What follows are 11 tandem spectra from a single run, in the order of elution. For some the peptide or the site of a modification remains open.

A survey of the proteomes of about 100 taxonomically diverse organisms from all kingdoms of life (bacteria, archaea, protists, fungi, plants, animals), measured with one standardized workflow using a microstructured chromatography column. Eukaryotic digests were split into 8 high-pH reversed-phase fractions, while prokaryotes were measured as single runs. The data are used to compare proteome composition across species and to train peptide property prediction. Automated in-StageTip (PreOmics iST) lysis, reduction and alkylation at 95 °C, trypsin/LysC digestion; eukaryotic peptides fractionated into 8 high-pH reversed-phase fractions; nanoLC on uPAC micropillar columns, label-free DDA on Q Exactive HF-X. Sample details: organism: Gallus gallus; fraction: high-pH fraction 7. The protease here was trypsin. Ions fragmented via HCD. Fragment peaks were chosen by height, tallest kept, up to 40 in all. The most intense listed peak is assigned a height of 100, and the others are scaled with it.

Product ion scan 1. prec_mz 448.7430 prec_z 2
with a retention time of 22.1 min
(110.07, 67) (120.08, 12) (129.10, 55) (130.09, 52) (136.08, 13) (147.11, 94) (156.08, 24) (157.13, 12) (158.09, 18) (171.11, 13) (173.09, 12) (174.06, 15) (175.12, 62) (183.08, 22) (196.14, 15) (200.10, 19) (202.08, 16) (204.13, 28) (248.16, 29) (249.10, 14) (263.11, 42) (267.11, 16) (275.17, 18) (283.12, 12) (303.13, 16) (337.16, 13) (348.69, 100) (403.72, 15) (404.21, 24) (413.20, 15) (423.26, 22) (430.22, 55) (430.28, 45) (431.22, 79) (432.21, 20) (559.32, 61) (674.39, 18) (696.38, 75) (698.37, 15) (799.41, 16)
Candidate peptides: {"AQHEGVVR via the M+1 peak": 0.95}
Residues whose order the peaks leave open: A1-Q2, G5-V7
Fragment matches: H immonium 110.07, y1-17 158.09, y1 175.12, b2-17 183.08, b2 200.10, internal-HE-18 249.10, internal-HE 267.11, b3 337.16, y6^2+ 348.69, y7-18^2+ 403.72, y7-17^2+ 404.21, y4 430.28, y5 559.32, y6 696.38

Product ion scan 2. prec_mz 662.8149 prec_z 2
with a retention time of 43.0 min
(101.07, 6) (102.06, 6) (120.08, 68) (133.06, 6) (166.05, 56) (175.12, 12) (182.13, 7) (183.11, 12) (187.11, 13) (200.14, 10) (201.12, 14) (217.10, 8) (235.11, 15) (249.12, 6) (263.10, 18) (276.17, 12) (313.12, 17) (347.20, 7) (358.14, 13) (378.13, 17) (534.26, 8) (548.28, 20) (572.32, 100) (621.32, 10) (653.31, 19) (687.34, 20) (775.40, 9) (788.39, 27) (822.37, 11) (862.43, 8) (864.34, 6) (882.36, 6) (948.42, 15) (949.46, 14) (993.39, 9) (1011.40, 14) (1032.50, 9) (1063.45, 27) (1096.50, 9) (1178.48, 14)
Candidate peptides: {"QVM(+15.99)SSLQEETR via the M+1 peak": 0.99}
Organism: Gallus gallus
Residues whose order the peaks leave open: Q1-V2, L6-Q7
Fragment matches: a1 101.07, E immonium 102.06, y1 175.12, a2 200.14, y2 276.17, b3-17 358.14, y4 534.26, prec-18^2+ 653.31, y6 775.40, y7 862.43, y8 949.46, y9-64 1032.50, y9 1096.50

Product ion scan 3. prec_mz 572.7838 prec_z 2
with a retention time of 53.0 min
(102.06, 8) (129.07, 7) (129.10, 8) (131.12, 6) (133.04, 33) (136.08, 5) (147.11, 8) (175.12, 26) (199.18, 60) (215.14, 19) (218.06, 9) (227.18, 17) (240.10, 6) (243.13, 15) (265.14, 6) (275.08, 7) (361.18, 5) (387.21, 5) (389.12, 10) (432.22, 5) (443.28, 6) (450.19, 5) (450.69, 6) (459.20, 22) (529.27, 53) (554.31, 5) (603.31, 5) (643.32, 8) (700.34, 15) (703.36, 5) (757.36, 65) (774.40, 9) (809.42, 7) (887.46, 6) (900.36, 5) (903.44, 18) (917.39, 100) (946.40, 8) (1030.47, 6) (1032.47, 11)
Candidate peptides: {"LLC(+57.02)GGNPAADR via the M+1 peak": 0.99}
Organism: Gallus gallus
Residues whose order the peaks leave open: A9-D10
Fragment matches: C(cam) immonium 133.04, y1 175.12, a2 199.18, internal-C(+57.02)G 218.06, b2 227.18, y5^2+ 265.14, internal-C(+57.02)GG 275.08, y3 361.18, b3 387.21, internal-C(+57.02)GGN 389.12, y4 432.22, y9-18^2+ 450.19, y9-17^2+ 450.69, y9^2+ 459.20, y5 529.27, y6 643.32, y7 700.34, y8 757.36, y9-17 900.36, y9 917.39, y10 1030.47

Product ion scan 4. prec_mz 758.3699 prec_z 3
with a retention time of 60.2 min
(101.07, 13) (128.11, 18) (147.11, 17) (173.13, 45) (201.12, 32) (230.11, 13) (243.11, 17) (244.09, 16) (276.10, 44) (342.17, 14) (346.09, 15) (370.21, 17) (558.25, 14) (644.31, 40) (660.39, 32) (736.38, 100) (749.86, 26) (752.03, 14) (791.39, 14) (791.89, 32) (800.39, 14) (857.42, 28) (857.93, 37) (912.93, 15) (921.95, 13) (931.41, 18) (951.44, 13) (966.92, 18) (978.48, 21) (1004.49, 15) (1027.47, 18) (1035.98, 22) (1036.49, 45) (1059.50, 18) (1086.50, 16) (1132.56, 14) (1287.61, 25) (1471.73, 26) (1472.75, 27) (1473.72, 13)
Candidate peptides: {"VTDNQNQPELQNESLREEK via the M+2 peak": 0.99}
Organism: Gallus gallus
Residues whose order the peaks leave open: N4-Q5, P8-L10, N12-E18
Fragment matches: Q immonium 101.07, y1 147.11, a2 173.13, b2 201.12, internal-NQ 243.11, internal-NE 244.09, b5 558.25, y12^2+ 736.38, prec-17^3+ 752.03, y13-18^2+ 791.39, y13-17^2+ 791.89, y13^2+ 800.39, y14^2+ 857.42, y14^2+ isotope 857.93, y15-17^2+ 912.93, y16^2+ 978.48, y8 1004.49, y17-17^2+ 1027.47, y17^2+ 1035.98, y18^2+ 1086.50, y9 1132.56, y12 1471.73

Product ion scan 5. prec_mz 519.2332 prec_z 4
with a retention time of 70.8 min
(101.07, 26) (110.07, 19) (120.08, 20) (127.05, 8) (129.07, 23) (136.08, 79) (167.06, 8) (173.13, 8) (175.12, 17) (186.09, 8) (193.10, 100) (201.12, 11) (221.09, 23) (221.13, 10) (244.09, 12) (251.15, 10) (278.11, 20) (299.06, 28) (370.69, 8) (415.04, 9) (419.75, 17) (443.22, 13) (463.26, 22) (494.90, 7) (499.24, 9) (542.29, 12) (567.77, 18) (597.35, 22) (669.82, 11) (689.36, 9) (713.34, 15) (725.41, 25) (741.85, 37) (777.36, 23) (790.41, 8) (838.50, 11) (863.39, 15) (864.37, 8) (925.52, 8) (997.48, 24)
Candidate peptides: {"GYGAGDAGSGFHGGGHFVHMR": 0.99}
Residues whose order the peaks leave open: G1-Y2, G5-D6, G10-F11, G13-H16, H19-M20
Fragment matches: internal-GA-28 101.07, H immonium 110.07, F immonium 120.08, internal-GA 129.07, Y immonium 136.08, y1 175.12, internal-GAG 186.09, a2 193.10, b2 221.09, internal-AGD 244.09, b3 278.11, y3 443.22, y14^3+ 494.90, y9^2+ 499.24, y4 542.29, y10^2+ 567.77, y12^2+ 669.82, y5 689.36, y13^2+ 713.34, y14^2+ 741.85, y15^2+ 777.36, y17^2+ 863.39, y9 997.48

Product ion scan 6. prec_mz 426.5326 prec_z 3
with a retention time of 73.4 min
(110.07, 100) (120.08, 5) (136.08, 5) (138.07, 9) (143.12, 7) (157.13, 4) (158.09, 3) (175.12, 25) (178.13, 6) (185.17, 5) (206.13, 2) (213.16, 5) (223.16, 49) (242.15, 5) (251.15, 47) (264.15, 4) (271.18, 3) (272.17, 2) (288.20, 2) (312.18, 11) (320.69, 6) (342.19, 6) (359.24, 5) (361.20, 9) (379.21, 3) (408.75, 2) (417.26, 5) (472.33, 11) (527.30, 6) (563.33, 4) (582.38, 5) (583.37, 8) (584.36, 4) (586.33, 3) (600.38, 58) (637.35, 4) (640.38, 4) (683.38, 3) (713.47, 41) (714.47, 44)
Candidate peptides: unassigned

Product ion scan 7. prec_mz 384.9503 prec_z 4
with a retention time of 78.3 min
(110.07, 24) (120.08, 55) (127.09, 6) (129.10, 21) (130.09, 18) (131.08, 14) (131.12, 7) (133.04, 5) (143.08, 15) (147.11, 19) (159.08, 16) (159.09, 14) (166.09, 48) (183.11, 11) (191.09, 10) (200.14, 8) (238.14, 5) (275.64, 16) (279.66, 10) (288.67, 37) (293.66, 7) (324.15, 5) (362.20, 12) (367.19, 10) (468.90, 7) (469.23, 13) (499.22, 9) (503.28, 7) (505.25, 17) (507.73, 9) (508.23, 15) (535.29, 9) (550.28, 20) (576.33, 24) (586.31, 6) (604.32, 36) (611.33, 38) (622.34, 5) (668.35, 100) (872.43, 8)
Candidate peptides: {"IQVWHAEHSGMLK via the M+1 peak": 0.80}
Fragment matches: H immonium 110.07, y1-18 129.10, y1-17 130.09, y1 147.11, W immonium 159.09, y9^2+ 505.25, y5 535.29, y8 872.43

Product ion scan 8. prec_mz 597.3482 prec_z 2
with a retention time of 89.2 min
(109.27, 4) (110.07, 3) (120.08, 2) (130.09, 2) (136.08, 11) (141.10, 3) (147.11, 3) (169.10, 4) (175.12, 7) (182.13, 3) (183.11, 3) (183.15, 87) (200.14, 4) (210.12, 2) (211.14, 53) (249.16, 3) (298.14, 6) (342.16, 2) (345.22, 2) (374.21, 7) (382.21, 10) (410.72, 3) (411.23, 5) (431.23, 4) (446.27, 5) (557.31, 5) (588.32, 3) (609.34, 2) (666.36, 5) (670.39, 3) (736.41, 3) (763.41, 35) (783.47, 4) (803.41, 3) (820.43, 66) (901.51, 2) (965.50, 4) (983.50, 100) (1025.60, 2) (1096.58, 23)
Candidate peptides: {"PAEILLGPQQK": 0.80}
Fragment matches: y1-17 130.09, a2 141.10, y1 147.11, b2 169.10, b3 298.14, b4 411.23, y5 557.31, y6 670.39, y7 783.47, b9-18 901.51, y9 1025.60

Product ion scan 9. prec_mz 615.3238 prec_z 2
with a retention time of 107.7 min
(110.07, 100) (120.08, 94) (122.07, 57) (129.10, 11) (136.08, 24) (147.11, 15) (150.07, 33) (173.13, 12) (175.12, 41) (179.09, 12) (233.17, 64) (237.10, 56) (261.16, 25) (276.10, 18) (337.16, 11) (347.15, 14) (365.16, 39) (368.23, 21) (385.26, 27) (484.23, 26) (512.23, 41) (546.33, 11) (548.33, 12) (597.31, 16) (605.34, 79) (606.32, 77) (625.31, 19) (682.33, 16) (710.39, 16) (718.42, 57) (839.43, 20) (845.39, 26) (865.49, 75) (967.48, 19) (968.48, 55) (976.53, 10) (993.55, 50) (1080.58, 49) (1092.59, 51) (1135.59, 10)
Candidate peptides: {"FLEEYASQLK via the M+2 peak": 0.25, "KKQM(+15.99)PGGGAPSR": 0.10}
More than one sequence is compatible with the scan.
Fragment matches (best match): F immonium 120.08, y1-18 129.10, Y immonium 136.08, y1 147.11, a2 233.17, b2 261.16, y8^2+ 484.23, y5 546.33, y8 967.48, y8 isotope 968.48

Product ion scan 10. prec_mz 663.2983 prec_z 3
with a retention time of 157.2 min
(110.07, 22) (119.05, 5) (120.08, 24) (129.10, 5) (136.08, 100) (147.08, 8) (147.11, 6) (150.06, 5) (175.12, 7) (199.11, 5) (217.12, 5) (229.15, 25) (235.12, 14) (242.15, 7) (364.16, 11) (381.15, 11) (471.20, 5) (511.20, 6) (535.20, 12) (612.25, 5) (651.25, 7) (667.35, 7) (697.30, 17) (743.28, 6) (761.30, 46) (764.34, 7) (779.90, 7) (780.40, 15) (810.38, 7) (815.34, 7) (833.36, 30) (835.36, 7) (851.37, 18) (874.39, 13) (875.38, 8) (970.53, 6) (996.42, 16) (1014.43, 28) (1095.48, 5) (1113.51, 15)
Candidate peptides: {"HPWDDISYVLPEHM(+15.99)TM via the M+1 peak": 0.95, "HPWDDISYVLPEHMTM(+15.99) via the M+1 peak": 0.05}
The peaks do not settle the modification site.
Residues whose order the peaks leave open: H1-P2, W3-D5, P11-E12, H13-T15
Fragment matches (best match): H immonium 110.07, Y immonium 136.08, y1 150.06, b2 235.12, internal-PEH 364.16, y6^2+ 381.15, y4-64 471.20, internal-PEHM(+15.99) 511.20, y4 535.20, internal-PEHM(+15.99)T 612.25, b5 651.25, y6-64 697.30, y6-18 743.28, y6 761.30, b6 764.34, y7-64 810.38, b7-18 833.36, b7 851.37, y7 874.39, b8-18 996.42, b8 1014.43, b9-18 1095.48, b9 1113.51

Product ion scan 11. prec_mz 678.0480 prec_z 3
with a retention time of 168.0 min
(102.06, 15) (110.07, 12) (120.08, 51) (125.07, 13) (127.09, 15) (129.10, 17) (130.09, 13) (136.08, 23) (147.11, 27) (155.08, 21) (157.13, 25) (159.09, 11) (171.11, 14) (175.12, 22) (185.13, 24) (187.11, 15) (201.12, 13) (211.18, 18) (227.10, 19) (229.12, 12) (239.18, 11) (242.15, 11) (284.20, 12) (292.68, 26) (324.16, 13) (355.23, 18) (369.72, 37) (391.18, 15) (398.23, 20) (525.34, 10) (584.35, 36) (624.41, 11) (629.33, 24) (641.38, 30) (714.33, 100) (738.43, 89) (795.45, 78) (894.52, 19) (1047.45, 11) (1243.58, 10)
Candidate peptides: {"ALLGLAEVSGPEVGPGPGAALR via the M+1 peak": 0.90}
Organism: Gallus gallus
Residues whose order the peaks leave open: A1-L2, L3-G4, L5-E12, P17-L21
Fragment matches: E immonium 102.06, internal-GP-28 127.09, internal-GP 155.08, a2 157.13, internal-LG 171.11, y1 175.12, b2 185.13, internal-VS 187.11, internal-EV-28 201.12, internal-PE 227.10, internal-EV 229.12, internal-GLA 242.15, internal-LLG 284.20, y6^2+ 292.68, b4 355.23, y8^2+ 369.72, y9^2+ 398.23, y6 584.35, y7 641.38, y8 738.43, y9 795.45, y10 894.52